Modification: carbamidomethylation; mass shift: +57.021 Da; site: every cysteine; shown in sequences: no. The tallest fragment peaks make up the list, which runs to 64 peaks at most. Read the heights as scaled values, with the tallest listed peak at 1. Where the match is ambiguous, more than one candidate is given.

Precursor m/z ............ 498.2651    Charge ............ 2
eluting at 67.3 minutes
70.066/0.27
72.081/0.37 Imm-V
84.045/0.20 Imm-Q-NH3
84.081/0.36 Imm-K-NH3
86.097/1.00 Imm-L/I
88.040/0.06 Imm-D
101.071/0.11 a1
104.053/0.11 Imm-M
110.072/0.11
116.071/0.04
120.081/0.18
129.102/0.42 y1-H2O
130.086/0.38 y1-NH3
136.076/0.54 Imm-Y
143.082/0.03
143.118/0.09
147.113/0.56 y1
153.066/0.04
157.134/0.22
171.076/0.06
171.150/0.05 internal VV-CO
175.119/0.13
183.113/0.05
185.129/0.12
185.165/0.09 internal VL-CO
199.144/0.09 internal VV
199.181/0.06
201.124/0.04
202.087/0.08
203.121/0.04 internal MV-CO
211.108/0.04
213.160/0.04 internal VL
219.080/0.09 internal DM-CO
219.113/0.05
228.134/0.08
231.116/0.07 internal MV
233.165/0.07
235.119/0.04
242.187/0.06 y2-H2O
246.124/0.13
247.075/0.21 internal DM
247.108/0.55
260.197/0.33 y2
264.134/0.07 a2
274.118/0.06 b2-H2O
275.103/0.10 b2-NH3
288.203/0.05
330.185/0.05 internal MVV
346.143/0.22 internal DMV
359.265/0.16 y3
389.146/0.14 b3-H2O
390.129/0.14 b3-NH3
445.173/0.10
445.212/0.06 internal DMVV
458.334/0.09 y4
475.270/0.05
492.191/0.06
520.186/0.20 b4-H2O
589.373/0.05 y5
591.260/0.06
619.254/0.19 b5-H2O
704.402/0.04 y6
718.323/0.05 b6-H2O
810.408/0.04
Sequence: QYDMVVLK
Certainty: 0.99
PTMs: none; Chemical formula: C45H74N10O13S; Observed mass: 994.516 Da; Stretches of unproven order: Q1-Y2

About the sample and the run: This one is from Staphylococcus aureus. Sample conditions: strain: SA191REV (sequence type 239); material: cells; medium: LB. Enzymatic digestion was performed using trypsin. MS instrument: Q Exactive HF.